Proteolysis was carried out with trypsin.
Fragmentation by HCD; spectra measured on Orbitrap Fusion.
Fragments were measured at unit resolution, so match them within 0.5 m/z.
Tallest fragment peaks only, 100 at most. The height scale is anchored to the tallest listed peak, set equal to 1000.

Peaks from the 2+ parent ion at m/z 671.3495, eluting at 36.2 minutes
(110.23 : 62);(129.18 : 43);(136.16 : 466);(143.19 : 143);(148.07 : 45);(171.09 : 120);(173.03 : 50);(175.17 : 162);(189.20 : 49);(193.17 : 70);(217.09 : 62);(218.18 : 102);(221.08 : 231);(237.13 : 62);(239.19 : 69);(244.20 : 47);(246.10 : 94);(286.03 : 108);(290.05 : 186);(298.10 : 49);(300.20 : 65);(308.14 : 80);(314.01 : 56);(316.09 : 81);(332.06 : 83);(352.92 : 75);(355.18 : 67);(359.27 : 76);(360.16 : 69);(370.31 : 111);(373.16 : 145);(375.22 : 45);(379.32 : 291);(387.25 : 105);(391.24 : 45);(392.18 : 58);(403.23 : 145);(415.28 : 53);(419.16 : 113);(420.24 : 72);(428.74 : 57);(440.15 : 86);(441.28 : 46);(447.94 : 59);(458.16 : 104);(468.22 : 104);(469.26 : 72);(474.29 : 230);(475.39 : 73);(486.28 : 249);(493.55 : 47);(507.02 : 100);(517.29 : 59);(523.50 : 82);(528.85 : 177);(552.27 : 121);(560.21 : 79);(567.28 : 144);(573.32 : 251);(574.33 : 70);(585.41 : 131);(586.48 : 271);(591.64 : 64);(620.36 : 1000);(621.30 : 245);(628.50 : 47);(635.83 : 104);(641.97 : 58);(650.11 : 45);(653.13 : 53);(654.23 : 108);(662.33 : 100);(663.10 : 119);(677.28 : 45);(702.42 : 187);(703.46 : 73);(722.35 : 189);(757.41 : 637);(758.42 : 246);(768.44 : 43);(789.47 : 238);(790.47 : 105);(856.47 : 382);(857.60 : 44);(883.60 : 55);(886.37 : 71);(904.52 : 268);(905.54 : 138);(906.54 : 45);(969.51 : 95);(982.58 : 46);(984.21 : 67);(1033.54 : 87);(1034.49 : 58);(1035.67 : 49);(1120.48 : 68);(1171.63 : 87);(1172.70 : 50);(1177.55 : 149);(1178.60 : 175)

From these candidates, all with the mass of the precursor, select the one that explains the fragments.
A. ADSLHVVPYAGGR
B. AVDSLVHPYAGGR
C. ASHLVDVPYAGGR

B, sequence AVDSLVHPYAGGR. Counting the matched b and y ions gives 8 for A, 20 for B and 7 for C.

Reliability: 0.99
Assignments:
175.17 → y1
620.36 → y6
757.41 → y7
379.32 → y7^2+
856.47 → y8
428.74 → y8^2+
969.51 → y9
528.85 → y10^2+
1171.63 → y11
586.48 → y11^2+
635.83 → y12^2+
171.09 → b2
286.03 → b3
373.16 → b4
486.28 → b5
585.41 → b6
722.35 → b7
982.58 → b9
355.18 → b4-H2O
468.22 → b5-H2O
567.28 → b6-H2O
143.19 → a2
662.33 → parent-H2O^2+
110.23 → imm(H)
136.16 → imm(Y)
621.30 → y6 M+1
758.42 → y7 M+1
857.60 → y8 M+1
1172.70 → y11 M+1